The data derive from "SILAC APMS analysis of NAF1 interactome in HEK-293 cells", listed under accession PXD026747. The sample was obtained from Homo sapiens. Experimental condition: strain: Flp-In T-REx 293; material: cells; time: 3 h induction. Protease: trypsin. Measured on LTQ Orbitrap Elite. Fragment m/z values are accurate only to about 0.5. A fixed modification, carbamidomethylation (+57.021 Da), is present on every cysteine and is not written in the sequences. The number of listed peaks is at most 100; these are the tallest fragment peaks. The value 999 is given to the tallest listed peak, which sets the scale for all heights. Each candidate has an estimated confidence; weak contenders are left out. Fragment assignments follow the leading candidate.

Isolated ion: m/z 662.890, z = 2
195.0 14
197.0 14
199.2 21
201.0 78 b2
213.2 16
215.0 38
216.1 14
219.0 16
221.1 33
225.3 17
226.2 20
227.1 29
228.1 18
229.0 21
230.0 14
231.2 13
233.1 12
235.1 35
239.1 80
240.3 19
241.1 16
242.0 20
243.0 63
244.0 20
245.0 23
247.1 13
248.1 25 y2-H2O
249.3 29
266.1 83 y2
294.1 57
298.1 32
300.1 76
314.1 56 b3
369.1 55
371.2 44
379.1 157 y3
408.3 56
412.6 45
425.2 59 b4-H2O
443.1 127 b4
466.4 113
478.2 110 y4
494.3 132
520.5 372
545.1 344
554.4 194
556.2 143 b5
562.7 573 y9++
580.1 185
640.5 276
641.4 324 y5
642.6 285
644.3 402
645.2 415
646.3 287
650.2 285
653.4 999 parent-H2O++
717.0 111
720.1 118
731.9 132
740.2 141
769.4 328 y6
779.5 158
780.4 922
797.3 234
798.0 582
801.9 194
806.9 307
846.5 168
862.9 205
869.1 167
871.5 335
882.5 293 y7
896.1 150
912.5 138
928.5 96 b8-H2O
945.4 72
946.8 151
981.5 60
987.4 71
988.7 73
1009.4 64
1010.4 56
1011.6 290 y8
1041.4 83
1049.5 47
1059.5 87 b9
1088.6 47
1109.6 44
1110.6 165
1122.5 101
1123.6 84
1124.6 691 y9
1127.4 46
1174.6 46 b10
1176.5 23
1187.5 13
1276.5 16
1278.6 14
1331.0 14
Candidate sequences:
1) TVLELQYVLDK[Label:2H(4)] | 90%
Modifications: a SILAC label on K11
Formula: C61H97[2H]4N13O19
Share of listed intensity explained: 32%
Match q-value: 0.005
Measured neutral mass: 1323.765 Da